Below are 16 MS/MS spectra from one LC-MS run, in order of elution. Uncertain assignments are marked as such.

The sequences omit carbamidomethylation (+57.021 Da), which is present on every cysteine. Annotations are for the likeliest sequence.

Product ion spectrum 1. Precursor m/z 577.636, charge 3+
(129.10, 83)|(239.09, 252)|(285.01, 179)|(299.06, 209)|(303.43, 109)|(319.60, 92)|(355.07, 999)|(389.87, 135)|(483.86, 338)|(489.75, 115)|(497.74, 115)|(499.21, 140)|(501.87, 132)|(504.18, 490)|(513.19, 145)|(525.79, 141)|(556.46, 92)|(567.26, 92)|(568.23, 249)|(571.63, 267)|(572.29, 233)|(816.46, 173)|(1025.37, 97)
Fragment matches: 816.46: y7 | 525.79: y9++ +PH | 571.63: precursor-H2O+++
Matches:
- QAKDHTPHVEGDLKR	60%

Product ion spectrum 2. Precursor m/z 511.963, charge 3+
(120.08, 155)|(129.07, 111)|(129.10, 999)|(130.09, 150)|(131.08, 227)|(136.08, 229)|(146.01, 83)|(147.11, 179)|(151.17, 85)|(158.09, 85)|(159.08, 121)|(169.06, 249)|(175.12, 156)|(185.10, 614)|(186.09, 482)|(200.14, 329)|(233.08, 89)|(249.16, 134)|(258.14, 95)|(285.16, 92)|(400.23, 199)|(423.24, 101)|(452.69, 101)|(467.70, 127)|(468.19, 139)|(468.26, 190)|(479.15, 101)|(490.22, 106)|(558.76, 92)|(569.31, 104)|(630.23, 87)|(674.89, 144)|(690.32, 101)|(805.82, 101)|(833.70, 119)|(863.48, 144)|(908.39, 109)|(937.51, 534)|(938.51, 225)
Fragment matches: 147.11: y1 +K | 468.26: y4 +PHS | 569.31: y5 +T | 937.51: y9 | 674.89: y13++ | 186.09: b2 +GQ | 285.16: b3 +V | 129.10: y1-H2O | 130.09: y1-NH3 | 169.06: b2-NH3 | 158.09: a2
Matches:
- GQVLAKPGTITPHSK	90%
Explained intensity: 43% | Cleavages seen: 6 of 14

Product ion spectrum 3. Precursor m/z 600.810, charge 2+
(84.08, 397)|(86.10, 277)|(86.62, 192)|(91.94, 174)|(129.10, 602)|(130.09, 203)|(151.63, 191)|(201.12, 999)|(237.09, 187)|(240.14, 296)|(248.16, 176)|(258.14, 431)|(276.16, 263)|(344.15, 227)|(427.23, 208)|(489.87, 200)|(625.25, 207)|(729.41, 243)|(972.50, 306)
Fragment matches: 276.16: y2 +EK | 729.41: y6 | 972.50: y8 +DQ | 344.15: b3 +DLD | 129.10: y1-H2O | 130.09: y1-NH3 | 258.14: y2-H2O | 201.12: a2 | 84.08: imm K-NH3 | 86.10: imm L/I
Matches:
- DLDQKPLDEK	90%
Explained intensity: 68% | Cleavages seen: 4 of 9

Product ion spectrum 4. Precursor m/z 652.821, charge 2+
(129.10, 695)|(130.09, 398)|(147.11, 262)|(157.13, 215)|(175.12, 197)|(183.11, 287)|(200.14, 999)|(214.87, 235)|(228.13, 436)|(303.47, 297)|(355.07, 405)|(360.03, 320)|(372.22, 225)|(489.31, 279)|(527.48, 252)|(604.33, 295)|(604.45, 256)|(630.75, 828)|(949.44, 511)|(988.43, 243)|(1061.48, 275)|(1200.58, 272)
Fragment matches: 147.11: y1 +K | 604.33: y5 | 949.44: y8 +DTE | 228.13: b2 +NL | 129.10: y1-H2O | 130.09: y1-NH3 | 200.14: a2
Matches:
- NLQDTETEVQK	90%
Explained intensity: 44% | Cleavages seen: 4 of 10

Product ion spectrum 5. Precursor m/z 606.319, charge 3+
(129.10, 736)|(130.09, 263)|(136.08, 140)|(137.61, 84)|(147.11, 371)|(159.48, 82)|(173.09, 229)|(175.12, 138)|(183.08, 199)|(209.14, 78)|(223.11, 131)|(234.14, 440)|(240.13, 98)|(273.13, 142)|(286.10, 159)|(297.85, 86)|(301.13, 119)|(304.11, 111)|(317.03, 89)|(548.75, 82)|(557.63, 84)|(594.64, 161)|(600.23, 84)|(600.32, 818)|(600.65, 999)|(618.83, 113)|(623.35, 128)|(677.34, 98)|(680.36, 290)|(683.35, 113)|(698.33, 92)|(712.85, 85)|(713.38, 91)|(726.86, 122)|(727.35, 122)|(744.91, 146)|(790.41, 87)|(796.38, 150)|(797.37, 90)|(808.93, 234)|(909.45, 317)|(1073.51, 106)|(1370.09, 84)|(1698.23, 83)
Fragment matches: 147.11: y1 +K | 234.14: y2 +S | 677.34: y6 | 623.35: y11++ | 680.36: y12++ +N | 808.93: y14++ +EK | 129.10: y1-H2O | 130.09: y1-NH3 | 183.08: b2-H2O | 618.83: b11-H2O++ | 683.35: b12-H2O++ | 726.86: b13-H2O++ | 727.35: b13-NH3++ | 173.09: a2 | 600.32: precursor-H2O+++ | 600.65: precursor-NH3+++
Matches:
- EAEKNADRIINESLSK	90%
Explained intensity: 62% | Cleavages seen: 6 of 15

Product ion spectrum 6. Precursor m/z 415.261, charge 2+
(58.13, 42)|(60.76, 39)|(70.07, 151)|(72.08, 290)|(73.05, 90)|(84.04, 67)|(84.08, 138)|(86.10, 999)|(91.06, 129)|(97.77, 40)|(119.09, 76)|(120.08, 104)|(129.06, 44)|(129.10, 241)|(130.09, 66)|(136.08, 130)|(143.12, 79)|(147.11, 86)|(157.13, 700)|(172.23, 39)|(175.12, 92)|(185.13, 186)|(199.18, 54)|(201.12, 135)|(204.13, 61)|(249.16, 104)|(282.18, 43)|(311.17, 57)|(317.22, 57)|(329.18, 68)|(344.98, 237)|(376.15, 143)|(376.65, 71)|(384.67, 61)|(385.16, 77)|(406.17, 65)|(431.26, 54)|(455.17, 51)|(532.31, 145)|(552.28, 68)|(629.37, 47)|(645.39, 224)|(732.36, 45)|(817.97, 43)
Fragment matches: 147.11: y1 +K | 204.13: y2 +G | 317.22: y3 +L | 431.26: y4 +N | 532.31: y5 +T | 645.39: y6 +L | 185.13: b2 +AI | 129.10: y1-H2O | 130.09: y1-NH3 | 157.13: a2 | 311.17: int(LTN-H2O) | 329.18: int(LTN) | 84.08: imm K-NH3 | 86.10: imm L/I
Matches:
- AILTNLGK	99%
Explained intensity: 54% | Cleavages seen: 6 of 7

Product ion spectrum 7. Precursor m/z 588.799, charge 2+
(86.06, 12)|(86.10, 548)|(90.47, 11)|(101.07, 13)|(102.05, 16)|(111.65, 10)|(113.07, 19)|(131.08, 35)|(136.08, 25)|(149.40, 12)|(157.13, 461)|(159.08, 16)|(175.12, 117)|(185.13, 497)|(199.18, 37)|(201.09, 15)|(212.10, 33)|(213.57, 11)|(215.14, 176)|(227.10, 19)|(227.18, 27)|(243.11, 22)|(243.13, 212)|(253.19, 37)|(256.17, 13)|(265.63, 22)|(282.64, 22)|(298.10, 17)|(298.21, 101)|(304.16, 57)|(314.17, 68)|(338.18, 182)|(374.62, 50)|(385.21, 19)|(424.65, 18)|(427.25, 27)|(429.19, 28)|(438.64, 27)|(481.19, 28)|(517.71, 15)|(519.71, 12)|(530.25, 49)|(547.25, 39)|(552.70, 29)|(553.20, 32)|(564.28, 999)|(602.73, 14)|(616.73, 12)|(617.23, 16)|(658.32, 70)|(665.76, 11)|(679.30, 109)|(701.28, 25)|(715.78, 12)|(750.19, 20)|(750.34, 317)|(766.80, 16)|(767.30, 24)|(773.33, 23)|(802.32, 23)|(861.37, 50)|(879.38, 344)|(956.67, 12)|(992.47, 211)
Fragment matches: 175.12: y1 +R | 338.18: y2 +Y | 564.28: y4 +PE | 679.30: y5 +D | 750.34: y6 +A | 879.38: y7 +E | 992.47: y8 +L | 185.13: b2 +AL | 298.21: b3 +L | 427.25: b4 +E | 547.25: y4-NH3 | 861.37: y7-H2O | 157.13: a2 | 199.18: int(LL-CO) | 201.09: int(EA) | 215.14: int(LE-CO) | 227.10: int(PE) | 227.18: int(LL) | 243.13: int(LE) | 314.17: int(LEA) | 429.19: int(LEAD) | 86.10: imm L/I | 102.05: imm E | 136.08: imm Y
Matches:
- ALLEADPEYR	99%
Explained intensity: 83% | Cleavages seen: 7 of 9

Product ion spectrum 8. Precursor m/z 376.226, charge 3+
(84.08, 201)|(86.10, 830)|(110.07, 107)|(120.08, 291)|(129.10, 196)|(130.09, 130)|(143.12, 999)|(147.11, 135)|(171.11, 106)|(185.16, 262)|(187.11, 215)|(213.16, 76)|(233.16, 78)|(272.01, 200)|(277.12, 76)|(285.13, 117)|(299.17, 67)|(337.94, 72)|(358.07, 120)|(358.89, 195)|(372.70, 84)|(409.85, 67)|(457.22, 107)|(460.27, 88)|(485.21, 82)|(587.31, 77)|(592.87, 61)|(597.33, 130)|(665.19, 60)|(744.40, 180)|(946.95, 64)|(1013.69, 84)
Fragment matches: 147.11: y1 +K | 460.27: y4 +EAL | 597.33: y5 +H | 299.17: y5++ | 744.40: y6 +F | 372.70: y6++ | 171.11: b2 +GI | 129.10: y1-H2O | 130.09: y1-NH3 | 143.12: a2 | 185.16: int(IV-CO) | 213.16: int(IV) | 285.13: int(FH) | 485.21: int(FHEA) | 84.08: imm K-NH3 | 86.10: imm L/I | 110.07: imm H | 120.08: imm F
Matches:
- GIVLFHEALK	99%
Explained intensity: 73% | Cleavages seen: 5 of 9

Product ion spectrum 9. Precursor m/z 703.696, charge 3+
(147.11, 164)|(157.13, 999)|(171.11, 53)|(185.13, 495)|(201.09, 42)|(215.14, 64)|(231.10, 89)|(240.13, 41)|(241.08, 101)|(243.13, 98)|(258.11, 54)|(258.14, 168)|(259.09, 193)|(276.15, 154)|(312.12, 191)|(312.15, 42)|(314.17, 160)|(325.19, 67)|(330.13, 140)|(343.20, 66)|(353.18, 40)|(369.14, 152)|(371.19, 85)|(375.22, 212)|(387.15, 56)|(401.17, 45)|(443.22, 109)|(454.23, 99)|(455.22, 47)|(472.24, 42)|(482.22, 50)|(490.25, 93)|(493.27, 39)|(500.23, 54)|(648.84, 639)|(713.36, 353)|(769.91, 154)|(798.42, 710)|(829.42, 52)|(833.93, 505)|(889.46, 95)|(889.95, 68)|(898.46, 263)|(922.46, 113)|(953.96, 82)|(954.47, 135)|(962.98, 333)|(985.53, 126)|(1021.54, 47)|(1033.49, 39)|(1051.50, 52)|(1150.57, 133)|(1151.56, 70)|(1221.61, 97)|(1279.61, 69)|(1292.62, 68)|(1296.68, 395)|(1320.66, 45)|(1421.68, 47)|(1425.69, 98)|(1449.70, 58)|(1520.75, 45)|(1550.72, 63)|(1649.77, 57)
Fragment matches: 147.11: y1 +K | 276.15: y2 +E | 375.22: y3 +V | 490.25: y4 +D | 829.42: y7 +PEI | 985.53: y8 +R | 493.27: y8++ | 1296.68: y11 +PVD | 648.84: y11++ | 713.36: y12++ +E | 769.91: y13++ +I | 798.42: y14++ +G | 833.93: y15++ +A | 898.46: y16++ +E | 962.98: y17++ +E | 185.13: b2 +AI | 314.17: b3 +E | 443.22: b4 +E | 258.14: y2-H2O | 472.24: y4-H2O | 889.46: y16-H2O++ | 889.95: y16-NH3++ | 953.96: y17-H2O++ | 954.47: y17-NH3++ | 157.13: a2 | 171.11: int(GI) | 201.09: int(EA) | 215.14: int(IE-CO) | 231.10: int(EE-CO) | 241.08: int(EE-H2O) | 243.13: int(IE) | 258.11: int(EAG) | 259.09: int(EE) | 312.12: int(EEA-H2O) | 312.15: int(PVD) | 330.13: int(EEA) | 371.19: int(EAGI) | 387.15: int(EEAG)
Matches:
- AIEEAGIEPVDRPEIDVEK	99%
Explained intensity: 81% | Cleavages seen: 13 of 18

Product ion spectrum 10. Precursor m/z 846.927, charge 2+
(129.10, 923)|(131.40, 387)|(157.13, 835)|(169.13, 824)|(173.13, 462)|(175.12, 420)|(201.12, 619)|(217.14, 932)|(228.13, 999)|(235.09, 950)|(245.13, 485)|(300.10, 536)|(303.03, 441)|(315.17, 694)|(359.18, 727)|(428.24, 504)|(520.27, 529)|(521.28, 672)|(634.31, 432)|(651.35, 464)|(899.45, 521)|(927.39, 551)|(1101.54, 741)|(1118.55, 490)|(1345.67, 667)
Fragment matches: 235.09: y2 +SE | 245.13: b2 +LM | 359.18: b3 +N | 1118.55: b11 | 1345.67: b13 +LN | 1101.54: b11-NH3 | 217.14: a2 | 315.17: int(GEK)
Matches:
- LMNAGEKTSVSLNLSE	90%
Explained intensity: 36% | Cleavages seen: 5 of 15

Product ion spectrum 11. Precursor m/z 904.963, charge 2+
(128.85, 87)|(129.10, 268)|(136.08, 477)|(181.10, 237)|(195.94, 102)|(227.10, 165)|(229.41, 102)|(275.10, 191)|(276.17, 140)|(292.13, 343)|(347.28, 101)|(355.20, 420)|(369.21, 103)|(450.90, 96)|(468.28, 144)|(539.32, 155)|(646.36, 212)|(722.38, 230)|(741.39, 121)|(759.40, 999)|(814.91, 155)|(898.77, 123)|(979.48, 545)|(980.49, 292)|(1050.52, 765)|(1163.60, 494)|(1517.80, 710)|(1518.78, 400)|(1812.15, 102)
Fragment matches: 276.17: y2 +TR | 722.38: y6 | 979.48: y9 +GAE | 1050.52: y10 +A | 1163.60: y11 +L | 646.36: y12++ +K | 1517.80: y14 +PE | 292.13: b2 +YQ | 759.40: b6 | 814.91: y15-NH3++ | 275.10: b2-NH3 | 741.39: b6-H2O | 227.10: int(PE) | 355.20: int(PEK) | 468.28: int(PEKL) | 539.32: int(PEKLA) | 136.08: imm Y
Matches:
- YQPEKLAGAEGLFETR	90%
Explained intensity: 76% | Cleavages seen: 7 of 15

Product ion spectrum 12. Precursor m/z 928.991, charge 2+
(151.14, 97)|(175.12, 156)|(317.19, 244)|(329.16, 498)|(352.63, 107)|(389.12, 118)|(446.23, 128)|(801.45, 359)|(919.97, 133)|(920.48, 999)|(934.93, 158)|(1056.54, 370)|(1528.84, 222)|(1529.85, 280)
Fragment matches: 175.12: y1 +R | 317.19: y3 +AA | 446.23: y4 +E | 801.45: y7 +LIE | 1528.84: y13 | 329.16: b3 +RGD | 1056.54: b9 | 919.97: precursor-H2O++ | 920.48: precursor-NH3++ | 1529.85: y13 13C
Matches:
- RGDIKIEEDLIEEAAR	90%
Explained intensity: 88% | Cleavages seen: 5 of 15

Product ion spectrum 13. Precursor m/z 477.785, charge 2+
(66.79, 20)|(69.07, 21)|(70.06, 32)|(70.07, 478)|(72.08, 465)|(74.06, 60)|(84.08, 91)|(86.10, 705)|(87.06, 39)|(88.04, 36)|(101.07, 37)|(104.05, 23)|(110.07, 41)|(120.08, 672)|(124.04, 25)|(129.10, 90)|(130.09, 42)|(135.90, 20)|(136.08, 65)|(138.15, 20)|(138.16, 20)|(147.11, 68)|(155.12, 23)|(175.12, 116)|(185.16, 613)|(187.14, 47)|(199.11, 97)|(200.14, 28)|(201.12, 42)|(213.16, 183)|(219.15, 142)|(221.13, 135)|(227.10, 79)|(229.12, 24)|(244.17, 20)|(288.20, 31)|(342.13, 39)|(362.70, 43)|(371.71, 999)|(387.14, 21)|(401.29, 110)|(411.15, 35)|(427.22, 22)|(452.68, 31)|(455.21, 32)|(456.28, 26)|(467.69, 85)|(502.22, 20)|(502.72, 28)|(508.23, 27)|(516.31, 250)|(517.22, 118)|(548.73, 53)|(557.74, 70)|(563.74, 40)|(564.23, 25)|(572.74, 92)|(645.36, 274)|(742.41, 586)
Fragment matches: 175.12: y1 +R | 288.20: y2 +L | 401.29: y3 +L | 516.31: y4 +D | 645.36: y5 +E | 742.41: y6 +P | 371.71: y6++ | 213.16: b2 +VL | 362.70: y6-H2O++ | 185.16: a2 | 199.11: int(PE-CO) | 201.12: int(DL-CO) | 227.10: int(PE) | 229.12: int(DL) | 342.13: int(PED) | 455.21: int(LPED) | 70.07: imm P | 72.08: imm V | 86.10: imm L/I | 88.04: imm D
Matches:
- VLPEDLLR	99%
Explained intensity: 68% | Cleavages seen: 6 of 7

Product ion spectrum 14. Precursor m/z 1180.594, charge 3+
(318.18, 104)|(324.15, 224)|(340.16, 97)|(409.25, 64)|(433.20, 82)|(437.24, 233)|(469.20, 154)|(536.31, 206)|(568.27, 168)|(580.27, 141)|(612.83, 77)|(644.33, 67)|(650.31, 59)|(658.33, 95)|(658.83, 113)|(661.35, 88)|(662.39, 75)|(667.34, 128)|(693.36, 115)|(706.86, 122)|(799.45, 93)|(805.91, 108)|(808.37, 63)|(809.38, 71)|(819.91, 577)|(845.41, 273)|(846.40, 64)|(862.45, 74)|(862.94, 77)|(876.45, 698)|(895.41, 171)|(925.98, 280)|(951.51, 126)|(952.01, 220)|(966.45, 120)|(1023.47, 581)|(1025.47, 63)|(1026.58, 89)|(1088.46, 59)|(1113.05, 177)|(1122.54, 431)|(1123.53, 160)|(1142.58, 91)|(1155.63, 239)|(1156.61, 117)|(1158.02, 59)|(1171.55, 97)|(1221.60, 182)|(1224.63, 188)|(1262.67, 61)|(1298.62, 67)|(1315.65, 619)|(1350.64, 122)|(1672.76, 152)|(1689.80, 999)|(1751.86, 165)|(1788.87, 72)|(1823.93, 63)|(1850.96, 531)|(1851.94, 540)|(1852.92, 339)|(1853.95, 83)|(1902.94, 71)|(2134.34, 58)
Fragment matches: 318.18: y3 +NGK | 433.20: y4 +D | 580.27: y5 +F | 693.36: y6 +I | 808.37: y7 +D | 895.41: y8 +S | 966.45: y9 +A | 1023.47: y10 +G | 1122.54: y11 +V | 1221.60: y12 +V | 1350.64: y13 +E | 1689.80: y16 +PNQ | 845.41: y16++ | 1788.87: y17 +V | 1113.05: y21++ | 662.39: b6 | 799.45: b7 +H | 1026.58: b10 +GGI | 1155.63: b11 +E | 1315.65: b12 +C | 658.33: b12++ | 706.86: b13++ +P | 819.91: b15++ +PE | 1751.86: b16 +L | 876.45: b16++ | 1850.96: b17 +V | 925.98: b17++ | 1672.76: y16-NH3 | 1298.62: b12-NH3 | 324.15: int(PPE) | 340.16: int(PNQ) | 437.24: int(PPEL) | 469.20: int(PNQE) | 536.31: int(PPELV) | 568.27: int(PNQEV) | 667.34: int(PNQEVV) | 658.83: b12++ 13C
Matches:
- AIVQIHHGGIECPPELVPNQEVVGASDIFDNGK	99%
Explained intensity: 74% | Cleavages seen: 20 of 32

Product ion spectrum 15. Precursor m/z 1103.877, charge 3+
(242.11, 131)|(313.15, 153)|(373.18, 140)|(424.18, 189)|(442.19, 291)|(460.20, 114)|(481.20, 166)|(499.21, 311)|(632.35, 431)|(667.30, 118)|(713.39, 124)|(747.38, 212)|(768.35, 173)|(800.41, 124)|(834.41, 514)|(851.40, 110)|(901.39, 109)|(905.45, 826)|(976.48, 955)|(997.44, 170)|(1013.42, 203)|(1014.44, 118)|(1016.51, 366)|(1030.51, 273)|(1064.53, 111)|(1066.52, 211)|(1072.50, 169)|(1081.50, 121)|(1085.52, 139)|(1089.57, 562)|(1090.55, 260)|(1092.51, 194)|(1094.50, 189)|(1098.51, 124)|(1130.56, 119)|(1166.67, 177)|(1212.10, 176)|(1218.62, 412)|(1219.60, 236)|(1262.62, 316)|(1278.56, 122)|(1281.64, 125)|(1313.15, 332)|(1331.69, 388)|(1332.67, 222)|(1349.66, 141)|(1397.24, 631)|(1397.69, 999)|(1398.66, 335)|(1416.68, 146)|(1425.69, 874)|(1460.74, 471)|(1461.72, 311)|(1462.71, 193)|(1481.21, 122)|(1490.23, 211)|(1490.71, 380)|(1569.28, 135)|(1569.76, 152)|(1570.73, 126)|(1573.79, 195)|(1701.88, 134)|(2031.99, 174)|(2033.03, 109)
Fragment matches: 632.35: y5 | 747.38: y6 +D | 834.41: y7 +S | 905.45: y8 +A | 976.48: y9 +A | 1089.57: y10 +L | 1218.62: y11 +E | 1331.69: y12 +L | 1460.74: y13 +E | 2031.99: y19 | 1016.51: y19++ | 1130.56: y21++ +EV | 1212.10: y22++ +Y | 1262.62: y23++ +T | 1313.15: y24++ +T | 1425.69: y27++ +GPA | 1490.23: y28++ +E | 1569.28: y30++ +GT | 460.20: b5 | 1278.56: b13 | 1481.21: y28-H2O++ | 313.15: b4-H2O | 442.19: b5-H2O | 499.21: b6-H2O | 667.30: b8-H2O | 768.35: b9-H2O
Matches:
- ATGTEGPATTYEVSGADKIELELAASDSAWIR	99%
Explained intensity: 53% | Cleavages seen: 17 of 31

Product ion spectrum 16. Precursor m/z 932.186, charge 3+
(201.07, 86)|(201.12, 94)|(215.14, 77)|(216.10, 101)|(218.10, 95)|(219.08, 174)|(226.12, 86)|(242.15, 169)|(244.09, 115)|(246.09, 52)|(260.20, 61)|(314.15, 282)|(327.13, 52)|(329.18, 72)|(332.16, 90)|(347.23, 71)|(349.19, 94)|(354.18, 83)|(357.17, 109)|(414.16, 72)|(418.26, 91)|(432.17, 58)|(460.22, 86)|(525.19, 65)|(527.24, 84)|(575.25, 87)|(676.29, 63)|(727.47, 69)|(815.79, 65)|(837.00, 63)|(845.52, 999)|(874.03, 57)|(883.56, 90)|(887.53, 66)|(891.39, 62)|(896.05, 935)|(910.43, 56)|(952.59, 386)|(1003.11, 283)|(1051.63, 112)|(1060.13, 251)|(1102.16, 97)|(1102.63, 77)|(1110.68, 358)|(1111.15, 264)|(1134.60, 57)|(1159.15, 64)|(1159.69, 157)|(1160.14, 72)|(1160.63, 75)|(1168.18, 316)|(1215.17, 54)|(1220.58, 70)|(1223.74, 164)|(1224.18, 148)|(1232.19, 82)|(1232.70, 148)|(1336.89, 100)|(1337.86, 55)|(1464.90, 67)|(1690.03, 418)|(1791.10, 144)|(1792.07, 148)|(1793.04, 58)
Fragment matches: 260.20: y2 +IK | 347.23: y3 +S | 418.26: y4 +A | 727.47: y7 +PVI | 883.56: y8 +R | 1110.68: y10 +NI | 1464.90: y13 +QLI | 1690.03: y15 +PQ | 845.52: y15++ | 1791.10: y16 +T | 896.05: y16++ | 952.59: y17++ +I | 1003.11: y18++ +T | 1060.13: y19++ +N | 1168.18: y21++ +DT | 1232.19: y22++ +Q | 219.08: b2 +MS | 332.16: b3 +I | 460.22: b4 +Q | 575.25: b5 +D | 676.29: b6 +T | 891.39: b8 +NT | 201.12: y4-NH3++ | 837.00: y15-NH3++ | 887.53: y16-NH3++ | 1051.63: y19-NH3++ | 1159.15: y21-H2O++ | 201.07: b2-H2O | 314.15: b3-H2O | 215.14: int(TI) | 216.10: int(TN) | 226.12: int(PQ) | 242.15: int(IQ) | 244.09: int(QD) | 329.18: int(SIQ) | 354.18: int(PQQ) | 357.17: int(IQD) | 432.17: int(DTNT) | 1232.70: y22++ 13C
Matches:
- MSIQDTNTITPQQLINIRPVIASIK	99%
Explained intensity: 75% | Cleavages seen: 16 of 24

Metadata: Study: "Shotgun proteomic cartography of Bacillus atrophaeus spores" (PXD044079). The biological source of the sample is Bacillus atrophaeus ATCC 9372. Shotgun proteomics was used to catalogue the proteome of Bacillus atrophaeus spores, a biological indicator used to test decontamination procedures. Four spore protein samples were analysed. Protease used: trypsin. Acquisition instrument: Q Exactive HF.